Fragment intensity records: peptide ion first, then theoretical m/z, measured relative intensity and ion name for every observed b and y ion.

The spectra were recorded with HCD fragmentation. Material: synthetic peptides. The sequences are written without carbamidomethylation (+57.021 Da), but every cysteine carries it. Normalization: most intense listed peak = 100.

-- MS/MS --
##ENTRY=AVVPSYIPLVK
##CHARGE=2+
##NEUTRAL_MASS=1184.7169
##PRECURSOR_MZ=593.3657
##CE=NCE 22
No.	m/z	Rel. Int.	Annotation
1	147.113	1	y1
2	171.113	24	b2
3	246.181	1	y2
4	270.181	21	b3
5	367.234	1	b4
6	410.252	1	y7^2
7	454.266	1	b5
8	456.318	3	y4
9	458.779	100	y8^2
10	508.313	30	y9^2
11	569.402	1	y5
12	617.329	1	b6
13	730.413	1	b7
14	732.465	1	y6
15	819.497	3	y7
16	916.550	55	y8
17	1015.619	3	y9
18	1039.619	1	b10

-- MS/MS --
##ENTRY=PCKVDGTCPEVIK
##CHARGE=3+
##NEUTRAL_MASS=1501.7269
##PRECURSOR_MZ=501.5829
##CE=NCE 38
No.	m/z	Rel. Int.	Annotation
1	147.113	60	y1
2	258.091	38	b2
3	260.197	39	y2
4	293.184	20	y5^2
5	300.644	9	b5^2
6	373.199	17	y6^2
7	379.679	11	b7^2
8	386.186	22	b3
9	459.694	11	b8^2
10	485.254	18	b4
11	488.308	16	y4
12	585.361	100	y5
13	600.281	14	b5
14	745.391	21	y6
15	758.350	13	b7
16	903.460	9	y8
17	918.381	13	b8
18	1018.487	9	y9

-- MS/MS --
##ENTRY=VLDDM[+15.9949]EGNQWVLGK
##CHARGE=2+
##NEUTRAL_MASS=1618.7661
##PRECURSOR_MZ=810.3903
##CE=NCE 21
No.	m/z	Rel. Int.	Annotation
1	147.113	12	y1
2	204.134	91	y2
3	213.160	27	b2
4	317.218	100	y3
5	328.187	14	b3
6	416.287	36	y4
7	443.214	11	b4
8	589.287	6	y10^2
9	590.249	8	b5
10	602.366	23	y5
11	646.801	8	y11^2
12	704.314	54	y12^2
13	719.292	18	b6
14	730.425	10	y6
15	760.856	38	y13^2
16	776.313	4	b7
17	844.468	7	y7
18	890.356	4	b8
19	901.489	40	y8
20	1018.415	13	b9
21	1030.532	23	y9
22	1177.567	16	y10
23	1204.494	21	b10
24	1292.594	19	y11
25	1303.562	37	b11
26	1407.621	42	y12
27	1416.646	37	b12
28	1473.668	5	b13

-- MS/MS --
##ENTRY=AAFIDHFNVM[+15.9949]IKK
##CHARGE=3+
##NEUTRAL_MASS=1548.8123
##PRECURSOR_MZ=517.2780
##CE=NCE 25
No.	m/z	Rel. Int.	Annotation
1	143.081	16	b2
2	147.113	1	y1
3	275.208	1	y2
4	290.150	5	b3
5	388.292	1	y3
6	403.234	1	b4
7	448.257	1	y7^2
8	508.253	1	b9^2
9	516.787	7	y8^2
10	535.327	1	y4
11	574.300	14	y9^2
12	630.842	25	y10^2
13	634.396	1	y5
14	655.320	1	b6
15	704.376	100	y11^2
16	739.895	19	y12^2
17	748.439	1	y6
18	895.507	1	y7
19	916.431	1	b8
20	1147.593	1	y9

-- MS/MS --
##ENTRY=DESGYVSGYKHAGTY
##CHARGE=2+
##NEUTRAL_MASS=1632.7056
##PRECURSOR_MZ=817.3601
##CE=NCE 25
No.	m/z	Rel. Int.	Annotation
1	182.081	5	y1
2	245.077	23	b2
3	283.129	8	y2
4	332.109	9	b3
5	340.150	3	y3
6	389.130	18	b4
7	411.187	5	y4
8	492.233	3	y9^2
9	541.767	10	y10^2
10	548.246	22	y5
11	552.194	42	b5
12	612.270	6	b11^2
13	623.299	18	y11^2
14	647.789	22	b12^2
15	651.262	20	b6
16	651.809	26	y12^2
17	676.341	21	y6
18	695.325	66	y13^2
19	726.823	35	b14^2
20	738.294	8	b7
21	759.847	23	y14^2
22	839.405	8	y7
23	896.426	35	y8
24	958.379	4	b9
25	983.458	100	y9
26	1082.526	50	y10
27	1086.474	2	b10
28	1223.533	2	b11
29	1245.590	8	y11
30	1294.570	4	b12
31	1302.611	6	y12
32	1351.591	2	b13
33	1389.643	4	y13

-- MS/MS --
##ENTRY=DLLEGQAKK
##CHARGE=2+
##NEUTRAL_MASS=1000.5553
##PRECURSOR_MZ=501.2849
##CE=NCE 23
No.	m/z	Rel. Int.	Annotation
1	147.113	22	y1
2	229.118	94	b2
3	275.208	7	y2
4	330.687	2	y6^2
5	342.202	37	b3
6	346.245	6	y3
7	387.229	100	y7^2
8	428.232	1	b8^2
9	443.771	55	y8^2
10	471.245	14	b4
11	528.266	1	b5
12	531.325	67	y5
13	656.325	3	b6
14	660.367	83	y6
15	727.362	8	b7
16	773.452	75	y7
17	855.457	4	b8

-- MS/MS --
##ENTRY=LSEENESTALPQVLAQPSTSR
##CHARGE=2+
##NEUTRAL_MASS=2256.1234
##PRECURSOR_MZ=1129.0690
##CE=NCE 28
No.	m/z	Rel. Int.	Annotation
1	175.119	2	y1
2	201.123	1	b2
3	262.151	2	y2
4	330.166	1	b3
5	363.199	2	y3
6	450.231	2	y4
7	459.209	2	b4
8	547.283	54	y5
9	573.251	2	b5
10	592.325	1	y11^2
11	675.342	13	y6
12	702.294	5	b6
13	746.379	15	y7
14	789.326	2	b7
15	859.463	17	y8
16	890.374	2	b8
17	958.532	5	y9
18	961.411	9	b9
19	964.490	1	y18^2
20	1074.495	8	b10
21	1086.590	2	y10
22	1183.643	100	y11
23	1296.727	16	y12
24	1299.606	1	b12
25	1367.764	10	y13
26	1398.675	1	b13
27	1468.812	5	y14
28	1511.759	1	b14
29	1555.844	6	y15
30	1684.886	1	y16
31	1710.854	1	b16
32	1798.929	1	y17

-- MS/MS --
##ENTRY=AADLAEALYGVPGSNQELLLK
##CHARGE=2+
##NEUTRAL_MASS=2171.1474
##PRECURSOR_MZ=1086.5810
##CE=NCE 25
No.	m/z	Rel. Int.	Annotation
1	143.081	1	b2
2	147.113	1	y1
3	258.108	2	b3
4	260.197	3	y2
5	371.193	3	b4
6	373.281	2	y3
7	442.230	4	b5
8	486.365	1	y4
9	549.811	1	y10^2
10	571.272	7	b6
11	615.408	1	y5
12	642.309	16	b7
13	743.466	1	y6
14	755.393	18	b8
15	857.509	1	y7
16	918.457	13	b9
17	944.541	1	y8
18	975.478	14	b10
19	1001.563	2	y9
20	1074.547	16	b11
21	1098.615	100	y10
22	1197.684	7	y11
23	1254.705	28	y12
24	1417.769	18	y13
25	1530.853	6	y14
26	1601.890	3	y15
27	1730.932	1	y16
28	1801.969	1	y17

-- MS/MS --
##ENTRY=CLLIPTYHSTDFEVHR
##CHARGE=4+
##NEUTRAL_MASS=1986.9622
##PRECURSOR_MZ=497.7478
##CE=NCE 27
No.	m/z	Rel. Int.	Annotation
1	156.593	1	y2^2
2	175.119	7	y1
3	206.127	6	y3^2
4	274.122	28	b2
5	312.178	12	y2
6	344.182	8	y5^2
7	376.512	2	y9^3
8	387.206	25	b3
9	411.246	17	y3
10	452.220	1	y7^2
11	495.736	5	y8^2
12	496.900	83	y12^3
13	500.290	5	b4
14	534.595	8	y13^3
15	540.289	8	y4
16	564.265	11	y9^2
17	645.797	9	y10^2
18	651.313	3	b11^2
19	687.357	5	y5
20	696.321	9	y11^2
21	744.847	100	y12^2
22	801.389	2	y13^2
23	903.432	3	y7
24	990.464	7	y8
25	1127.523	2	y9

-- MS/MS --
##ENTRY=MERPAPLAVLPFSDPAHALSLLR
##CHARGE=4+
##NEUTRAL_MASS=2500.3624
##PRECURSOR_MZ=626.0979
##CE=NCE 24
No.	m/z	Rel. Int.	Annotation
1	175.119	1	y1
2	261.090	1	b2
3	341.671	1	b6^2
4	398.213	2	b7^2
5	405.253	1	y7^2
6	417.191	1	b3
7	433.731	15	b8^2
8	475.261	22	y13^3
9	483.265	22	b9^2
10	488.319	1	y4
11	489.298	4	y9^2
12	512.956	6	y14^3
13	539.807	6	b10^2
14	546.812	1	y10^2
15	585.281	1	b5
16	588.334	1	b11^2
17	590.328	4	y11^2
18	601.403	1	y5
19	663.862	4	y12^2
20	672.440	1	y6
21	712.388	100	y13^2
22	768.930	7	y14^2
23	795.418	2	b7
24	809.499	1	y7
25	818.464	1	y15^2
26	853.983	1	y16^2
27	866.455	12	b8
28	910.525	1	y17^2
29	965.524	18	b9
30	977.589	3	y9
31	1078.608	5	b10
32	1179.648	1	y11

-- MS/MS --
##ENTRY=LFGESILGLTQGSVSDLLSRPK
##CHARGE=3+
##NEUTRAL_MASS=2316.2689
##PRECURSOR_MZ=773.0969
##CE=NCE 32
No.	m/z	Rel. Int.	Annotation
1	147.113	21	y1
2	244.166	23	y2
3	261.160	66	b2
4	318.181	34	b3
5	447.224	18	b4
6	487.299	33	y4
7	600.383	27	y5
8	694.381	25	y13^2
9	713.467	31	y6
10	750.923	15	y14^2
11	779.433	98	y15^2
12	828.494	15	y7
13	835.975	82	y16^2
14	892.517	22	y17^2
15	915.526	68	y8
16	936.033	35	y18^2
17	1000.555	11	y19^2
18	1014.594	29	y9
19	1029.066	100	y20^2
20	1101.626	33	y10
21	1102.600	20	y21^2
22	1158.648	91	y11
23	1159.636	57	b11
24	1286.706	47	y12
25	1557.859	25	y15
26	1670.944	14	y16

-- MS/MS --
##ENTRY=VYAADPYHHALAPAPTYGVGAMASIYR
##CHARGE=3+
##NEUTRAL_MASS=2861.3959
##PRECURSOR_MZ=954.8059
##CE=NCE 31
No.	m/z	Rel. Int.	Annotation
1	175.119	10	y1
2	263.139	41	b2
3	334.176	26	b3
4	338.182	6	y2
5	405.213	3	b4
6	451.266	2	y3
7	484.255	2	y9^2
8	520.240	9	b5
9	527.741	4	b9^2
10	538.298	6	y4
11	563.259	18	b10^2
12	594.298	4	y11^2
13	609.336	14	y5
14	619.801	13	b11^2
15	655.320	31	b12^2
16	693.348	28	y13^2
17	703.846	5	b13^2
18	728.866	3	y14^2
19	739.365	10	b14^2
20	740.376	23	y6
21	777.393	8	y15^2
22	780.356	3	b7
23	811.413	16	y7
24	868.435	100	y8
25	869.453	35	y17^2
26	917.415	13	b8
27	948.457	5	b18^2
28	967.503	26	y9
29	1024.524	71	y10
30	1026.502	11	b20^2
31	1054.474	14	b9
32	1125.511	18	b10
33	1172.089	7	y22^2
34	1187.588	44	y11
35	1238.595	24	b11
36	1265.121	2	y24^2
37	1288.635	23	y12
38	1300.639	3	y25^2
39	1309.632	47	b12
40	1385.688	58	y13
41	1406.685	3	b13
42	1456.725	9	y14
43	1477.722	20	b14
44	1553.778	31	y15
45	1624.815	8	y16
46	1737.899	3	y17
47	1808.936	3	y18